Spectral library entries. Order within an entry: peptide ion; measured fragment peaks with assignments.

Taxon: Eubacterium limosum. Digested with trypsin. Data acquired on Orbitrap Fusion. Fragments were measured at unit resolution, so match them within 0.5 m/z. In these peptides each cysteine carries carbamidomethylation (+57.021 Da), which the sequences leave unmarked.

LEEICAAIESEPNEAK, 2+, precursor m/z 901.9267
(372.2,14) b3|(403.0,12)|(456.2,10)|(457.4,10)
(485.2,15) b4|(558.3,100) y5|(559.3,30) y5 isotope|(658.4,12)
(668.4,14)|(669.3,11)|(670.3,10)|(677.5,8)
(687.3,49) y6|(688.4,13)|(696.6,9)|(698.5,9)
(721.1,11)|(723.2,17)|(752.0,18)|(769.6,12)
(774.4,60) y7|(787.4,54) b7|(788.4,9) b7 isotope|(826.3,8)
(849.5,21)|(855.5,11)|(856.8,31)|(870.4,10)
(876.8,10)|(877.5,9)|(882.6,14)|(884.0,37)
(885.4,52)|(886.5,28)|(892.8,30) p-H2O++|(974.5,10)
(996.9,12)|(1016.8,59)|(1017.9,10)|(1029.6,42) b9
(1030.7,9) b9 isotope|(1052.3,8)|(1087.7,47) y10|(1088.8,18) y10 isotope
(1094.7,11)|(1098.7,17)|(1116.7,38) b10|(1117.7,9) b10 isotope
(1123.1,10)|(1133.5,10)|(1158.6,23) y11|(1159.7,15) y11 isotope
(1227.4,28)|(1245.6,20) b11|(1246.7,16) b11 isotope|(1249.0,8)
(1259.7,21)|(1318.6,51) y12|(1319.7,22) y12 isotope|(1431.6,9) y13
(1459.3,9)|(1585.7,17) b14|(1586.7,11) b14 isotope|(1638.8,9) b15-H2O
Reliability: 0.99